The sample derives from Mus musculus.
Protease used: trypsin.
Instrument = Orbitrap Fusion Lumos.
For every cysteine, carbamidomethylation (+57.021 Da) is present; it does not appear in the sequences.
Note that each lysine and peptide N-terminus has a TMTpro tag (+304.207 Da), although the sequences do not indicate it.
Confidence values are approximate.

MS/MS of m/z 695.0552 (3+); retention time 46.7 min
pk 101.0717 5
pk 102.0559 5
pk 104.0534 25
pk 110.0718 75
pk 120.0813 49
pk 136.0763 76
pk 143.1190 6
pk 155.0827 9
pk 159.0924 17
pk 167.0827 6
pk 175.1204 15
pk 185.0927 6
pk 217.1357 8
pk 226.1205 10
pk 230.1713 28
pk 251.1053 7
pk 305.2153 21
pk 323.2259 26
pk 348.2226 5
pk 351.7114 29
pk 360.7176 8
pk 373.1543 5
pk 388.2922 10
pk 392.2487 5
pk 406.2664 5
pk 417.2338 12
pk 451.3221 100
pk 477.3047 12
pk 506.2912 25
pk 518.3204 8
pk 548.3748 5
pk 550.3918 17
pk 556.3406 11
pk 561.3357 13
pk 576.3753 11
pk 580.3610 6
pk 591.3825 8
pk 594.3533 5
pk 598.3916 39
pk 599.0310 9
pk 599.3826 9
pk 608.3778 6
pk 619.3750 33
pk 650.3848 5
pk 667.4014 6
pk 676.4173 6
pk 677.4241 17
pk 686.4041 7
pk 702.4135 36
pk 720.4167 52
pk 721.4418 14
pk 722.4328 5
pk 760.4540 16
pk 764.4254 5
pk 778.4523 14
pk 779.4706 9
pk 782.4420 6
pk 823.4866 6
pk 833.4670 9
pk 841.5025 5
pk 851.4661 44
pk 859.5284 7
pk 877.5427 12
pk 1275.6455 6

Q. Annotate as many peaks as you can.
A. 104.0534 = imm. M | 120.0813 = imm. F | 136.0763 = imm. Y | 251.1053 = internal-YS | 305.2153 = cleaved tag | 348.2226 = y3^2+ | 392.2487 = b1 | 451.3221 = y1 | 506.2912 = b2 | 591.3825 = a3 | 598.3916 = y2 | 619.3750 = b3 | 702.4135 = b4-H2O | 851.4661 = b5 | 877.5427 = y5-H2O

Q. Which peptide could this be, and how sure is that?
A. SNITMYSSSLPFK (0.99)

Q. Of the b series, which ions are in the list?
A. b1, b2, b3 and b5.

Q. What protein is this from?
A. 480-kDa ankyrinG (Ank3, W6PPR4), residues 1648 to 1660.